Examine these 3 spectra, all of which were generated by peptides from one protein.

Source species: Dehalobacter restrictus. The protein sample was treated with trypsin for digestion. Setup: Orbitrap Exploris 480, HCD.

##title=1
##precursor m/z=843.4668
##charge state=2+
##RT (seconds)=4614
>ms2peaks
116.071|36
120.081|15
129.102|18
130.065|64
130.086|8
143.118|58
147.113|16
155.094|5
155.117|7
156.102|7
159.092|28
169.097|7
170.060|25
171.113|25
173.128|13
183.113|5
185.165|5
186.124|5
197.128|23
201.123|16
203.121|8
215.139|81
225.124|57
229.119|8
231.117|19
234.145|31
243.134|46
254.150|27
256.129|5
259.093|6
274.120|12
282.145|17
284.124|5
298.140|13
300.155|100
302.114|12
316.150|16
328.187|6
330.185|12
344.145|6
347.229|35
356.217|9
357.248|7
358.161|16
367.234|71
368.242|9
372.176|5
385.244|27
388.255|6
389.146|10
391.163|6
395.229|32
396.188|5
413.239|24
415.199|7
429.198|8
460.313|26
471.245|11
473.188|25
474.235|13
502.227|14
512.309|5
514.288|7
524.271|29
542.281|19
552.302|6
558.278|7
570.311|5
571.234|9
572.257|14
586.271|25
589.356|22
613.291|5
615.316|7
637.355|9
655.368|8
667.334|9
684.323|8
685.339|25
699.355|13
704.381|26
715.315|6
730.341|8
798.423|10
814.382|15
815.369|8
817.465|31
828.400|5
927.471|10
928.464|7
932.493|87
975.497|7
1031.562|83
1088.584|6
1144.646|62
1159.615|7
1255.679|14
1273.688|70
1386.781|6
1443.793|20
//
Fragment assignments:
y1 +K 147.113
y2 +S 234.145
y3 +L 347.229
y4 +I 460.313
y5 +E 589.356
y6 +D 704.381
y7 +L 817.465
y8 +D 932.493
y9 +V 1031.562
y10 +L 1144.646
y11 +E 1273.688
y12 +I 1386.781
y13 +G 1443.793
b2 +EL 243.134
b3 +G 300.155
b4 +I 413.239
b5 +E 542.281
b6 +L 655.368
y1-H2O 129.102
y1-NH3 130.086
y11-H2O 1255.679
b2-H2O 225.124
b3-H2O 282.145
b4-H2O 395.229
b5-H2O 524.271
a2 215.139
a4 385.244
a5 514.288
LG-CO internal 143.118
LG internal 171.113
LS-CO internal 173.128
LS-H2O internal 183.113
LS internal 201.123
DL internal 229.119
LVD internal 328.187
DLD internal 344.145
IEL internal 356.217
LDE internal 358.161
LDEI internal 471.245
DLDE internal 473.188
Proposed peptide: ELGIELVDLDEILSK (prob. 99%)

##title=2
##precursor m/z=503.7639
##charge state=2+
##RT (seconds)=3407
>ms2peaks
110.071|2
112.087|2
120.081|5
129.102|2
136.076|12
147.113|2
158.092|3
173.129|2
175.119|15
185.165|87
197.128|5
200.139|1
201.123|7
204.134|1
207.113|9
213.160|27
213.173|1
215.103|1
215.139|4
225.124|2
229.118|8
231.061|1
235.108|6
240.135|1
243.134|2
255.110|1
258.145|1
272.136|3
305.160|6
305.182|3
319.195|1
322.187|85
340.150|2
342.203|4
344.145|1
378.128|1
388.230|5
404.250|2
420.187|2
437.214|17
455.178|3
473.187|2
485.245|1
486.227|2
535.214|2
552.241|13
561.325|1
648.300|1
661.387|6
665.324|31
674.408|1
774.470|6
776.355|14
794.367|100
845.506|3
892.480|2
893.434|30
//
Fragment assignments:
y1 +R 175.119
y2 +F 322.187
y3 +D 437.214
y4 +D 552.241
y5 +I 665.324
y6 +E 794.367
y7 +V 893.434
b2 +IV 213.160
b3 +E 342.203
y1-NH3 158.092
y2-NH3 305.160
y3-NH3 420.187
y4-NH3 535.214
y5-NH3 648.300
y6-H2O 776.355
a2 185.165
EI-CO internal 215.139
EI-H2O internal 225.124
VE internal 229.118
DD internal 231.061
EI internal 243.134
IDD internal 344.145
DDF internal 378.128
EIDD internal 473.187
immonium R-NH3 112.087
immonium F 120.081
Proposed peptide: IVEIDDFR (prob. 99%)
Probably mixed in: ISMLLETAK, 2+, precursor 503.29. Ions: y1 147.113, b2 201.123, y3 319.195, y5 561.325, y6 674.408, y8 892.480

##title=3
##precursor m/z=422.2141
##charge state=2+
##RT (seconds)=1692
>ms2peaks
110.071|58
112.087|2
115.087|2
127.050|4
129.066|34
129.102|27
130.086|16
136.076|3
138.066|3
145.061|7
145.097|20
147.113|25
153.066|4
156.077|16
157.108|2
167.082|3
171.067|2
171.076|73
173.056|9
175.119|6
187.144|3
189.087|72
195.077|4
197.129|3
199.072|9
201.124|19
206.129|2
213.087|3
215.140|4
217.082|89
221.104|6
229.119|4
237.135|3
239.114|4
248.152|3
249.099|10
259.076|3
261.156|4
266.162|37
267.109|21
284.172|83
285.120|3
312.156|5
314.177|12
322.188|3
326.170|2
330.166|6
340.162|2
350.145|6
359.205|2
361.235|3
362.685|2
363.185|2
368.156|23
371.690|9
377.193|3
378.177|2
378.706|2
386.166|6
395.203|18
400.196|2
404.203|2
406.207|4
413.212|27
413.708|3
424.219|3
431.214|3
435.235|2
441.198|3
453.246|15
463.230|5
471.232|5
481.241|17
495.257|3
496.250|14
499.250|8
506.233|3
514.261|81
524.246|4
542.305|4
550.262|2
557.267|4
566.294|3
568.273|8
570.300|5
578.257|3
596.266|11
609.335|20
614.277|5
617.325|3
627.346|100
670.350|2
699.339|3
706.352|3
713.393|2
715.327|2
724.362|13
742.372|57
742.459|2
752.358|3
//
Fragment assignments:
y1 +K 147.113
y2 +H 284.172
y3 +E 413.212
y4 +T 514.261
y5 +L 627.346
y5++ 314.177
y6 +D 742.372
y6++ 371.690
b2 +TD 217.082
b3 +L 330.166
b4 +T 431.214
y1-H2O 129.102
y1-NH3 130.086
y2-H2O 266.162
y3-H2O 395.203
y4-H2O 496.250
y5-H2O 609.335
y6-H2O 724.362
y6-H2O++ 362.685
b2-H2O 199.072
b3-H2O 312.156
a2 189.087
LT-CO internal 187.144
LT-H2O internal 197.129
DL-CO internal 201.124
LT internal 215.140
DL internal 229.119
EH-CO internal 239.114
EH-H2O internal 249.099
EH internal 267.109
TEH-H2O internal 350.145
TEH internal 368.156
LTEH internal 481.241
immonium H 110.071
Proposed peptide: TDLTEHK (prob. 99%)

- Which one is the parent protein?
  D-3-phosphoglycerate dehydrogenase (GQ588_05740, A0A857DFX1).

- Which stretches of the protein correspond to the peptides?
  ELGIELVDLDEILSK (178-192), TDLTEHK (418-424), IVEIDDFR (437-444).

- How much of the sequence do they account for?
  Coverage = 30/530 residues = 6%.